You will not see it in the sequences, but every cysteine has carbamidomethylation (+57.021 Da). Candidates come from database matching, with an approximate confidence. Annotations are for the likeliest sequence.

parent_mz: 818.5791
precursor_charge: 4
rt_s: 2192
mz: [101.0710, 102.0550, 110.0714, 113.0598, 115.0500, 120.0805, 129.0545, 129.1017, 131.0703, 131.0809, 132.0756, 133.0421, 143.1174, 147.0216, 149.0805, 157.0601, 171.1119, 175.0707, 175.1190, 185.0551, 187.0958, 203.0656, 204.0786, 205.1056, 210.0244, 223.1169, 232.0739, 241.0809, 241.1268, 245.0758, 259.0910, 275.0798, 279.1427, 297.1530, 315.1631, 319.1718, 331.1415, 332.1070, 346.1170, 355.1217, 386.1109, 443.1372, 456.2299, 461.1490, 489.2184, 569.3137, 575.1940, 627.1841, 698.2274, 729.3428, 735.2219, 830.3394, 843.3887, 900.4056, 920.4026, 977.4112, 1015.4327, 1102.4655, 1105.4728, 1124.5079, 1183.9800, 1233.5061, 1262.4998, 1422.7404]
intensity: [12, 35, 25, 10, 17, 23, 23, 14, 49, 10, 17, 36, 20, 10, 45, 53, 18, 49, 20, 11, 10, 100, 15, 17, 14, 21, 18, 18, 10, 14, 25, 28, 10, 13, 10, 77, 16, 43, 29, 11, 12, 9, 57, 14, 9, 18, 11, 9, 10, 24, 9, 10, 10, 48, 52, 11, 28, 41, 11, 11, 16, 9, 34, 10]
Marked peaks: 175.1190 y1 | 319.1718 y3 | 456.2299 y4 | 569.3137 y5 | 729.3428 y6 | 843.3887 y7 | 900.4056 y8 | 1015.4327 y9 | 1102.4655 y10 | 1262.4998 y11 | 1183.9800 y20++ | 1233.5061 y21++ | 203.0656 b2 | 332.1070 b3 | 461.1490 b4 | 575.1940 b5 | 735.2219 b6 | 185.0551 b2-H2O | 443.1372 b4-H2O | 175.0707 a2 | 143.1174 internal AV-CO | 171.1119 internal AV | 204.0786 internal CA-CO | 232.0739 internal CA | 241.0809 internal EE-H2O | 245.0758 internal DE | 259.0910 internal EE | 275.0798 internal NC | 331.1415 internal CAV | 346.1170 internal NCA | 489.2184 internal ATCR | 101.0710 imm(Q) | 102.0550 imm(E) | 110.0714 imm(H) | 120.0805 imm(F) | 133.0421 imm(C(cam))
Proposed sequence: SDEENCAVATCRPDEFQCSDGNCIHGSR (99%)
Calculated mass: 3270.2819 Da; Precursor mass error: +1.6 ppm; Share of listed intensity explained: 66%; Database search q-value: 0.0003; From protein: Low-density lipoprotein receptor (LDLR, P01130); Taxon: Homo sapiens; Precursor neutral mass: 3270.287 Da; Residues the ladder does not order: S1-D2, A9-Q17, G26-S27

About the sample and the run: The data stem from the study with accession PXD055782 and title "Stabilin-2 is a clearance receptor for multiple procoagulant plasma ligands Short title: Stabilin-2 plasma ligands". Organism of origin: Homo sapiens. Sample details: material: cultured cells incubated with human plasma; treatment: human plasma and biotin (TurboID proximity labeling); extract: streptavidin pull-down of biotinylated proteins. The protein sample was treated with trypsin for digestion. These are HCD spectra acquired on Q Exactive.